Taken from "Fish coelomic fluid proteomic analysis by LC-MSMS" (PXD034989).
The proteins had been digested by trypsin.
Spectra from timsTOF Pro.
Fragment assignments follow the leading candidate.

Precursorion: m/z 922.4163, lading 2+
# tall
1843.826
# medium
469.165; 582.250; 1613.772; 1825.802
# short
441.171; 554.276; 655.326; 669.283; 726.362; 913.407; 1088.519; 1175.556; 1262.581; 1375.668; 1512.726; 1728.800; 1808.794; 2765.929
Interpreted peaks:
mz,ion
554.276,y4
655.326,y5
726.362,y6
1088.519,y9
1175.556,y10
1262.581,y11
1375.668,y12
1512.726,y13
1613.772,y14
1728.800,y15
469.165,b4
582.250,b5
669.283,b6
441.171,a4
913.407,prec-H2O 2+
1843.826,prec
Sequence: DDTHLSSTNFATQHNR
Match probability: 0.99
Mods: none; Chemical formula: C75H114N26O29; Theoretical neutral mass: 1842.8245 Da; Mass error: -3.5 ppm; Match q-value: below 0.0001